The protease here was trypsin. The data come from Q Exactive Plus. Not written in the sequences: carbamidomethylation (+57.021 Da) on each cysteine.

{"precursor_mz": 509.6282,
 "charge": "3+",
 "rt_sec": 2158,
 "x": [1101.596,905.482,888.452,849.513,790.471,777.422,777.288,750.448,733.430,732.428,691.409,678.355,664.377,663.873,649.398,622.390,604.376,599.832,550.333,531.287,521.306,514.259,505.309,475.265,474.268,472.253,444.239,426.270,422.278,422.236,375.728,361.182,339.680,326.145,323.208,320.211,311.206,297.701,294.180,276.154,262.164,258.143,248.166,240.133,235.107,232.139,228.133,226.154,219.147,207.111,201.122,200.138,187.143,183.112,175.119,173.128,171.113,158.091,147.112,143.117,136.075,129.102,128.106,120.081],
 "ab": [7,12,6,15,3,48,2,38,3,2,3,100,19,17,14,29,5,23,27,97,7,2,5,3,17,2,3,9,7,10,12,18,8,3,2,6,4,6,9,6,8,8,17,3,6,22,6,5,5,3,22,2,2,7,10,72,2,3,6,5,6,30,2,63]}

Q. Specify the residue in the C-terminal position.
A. It is arginine (R).

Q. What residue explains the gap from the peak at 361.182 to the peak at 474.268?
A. The step is 113.086; leucine or isoleucine (L/I) has residue mass 113.084 and matches it.

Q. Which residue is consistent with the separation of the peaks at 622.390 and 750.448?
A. The interval measures 128.058 and matches glutamine (Q), residue mass 128.059.

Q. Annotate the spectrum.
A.
- y1 +R, 175.119
- y2 +G, 232.139
- y3 +E, 361.182
- y4 +L, 474.268
- y5 +G, 531.287
- y6 +F, 678.355
- y6²⁺, 339.680
- y7 +V, 777.422
- y8 +Q, 905.482
- y10 +PV, 1101.596
- y11²⁺ +P, 599.832
- y12²⁺ +K, 663.873
- b2 +SI, 201.122
- b4 +KP, 426.270
- b5²⁺ +P, 262.164
- b6 +V, 622.390
- b7 +Q, 750.448
- b7²⁺, 375.728
- b8 +V, 849.513
- y1-NH3, 158.091
- y5-NH3, 514.259
- y8-NH3, 888.452
- y8-H2O²⁺, 444.239
- b2-H2O, 183.112
- b3-H2O, 311.206
- b5-H2O, 505.309
- b6-H2O, 604.376
- a2, 173.128
- int(GL-CO), 143.117
- int(GL), 171.113
- int(VQ-CO), 200.138
- int(KP), 226.154
- int(VQ), 228.133
- int(PPV), 294.180
- int(KPP), 323.208
- int(PPVQ), 422.236
- int(PPVQV), 521.306
- Imm-F, 120.081
- y12²⁺ isotope, 664.377

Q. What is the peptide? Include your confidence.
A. SIKPPVQVFGLEGR
Estimated probability: 0.99

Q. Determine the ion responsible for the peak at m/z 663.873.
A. The identity of the m/z 663.873 peak is y12²⁺: the last 12 residues (KPPVQVFGLEGR), charge 2+.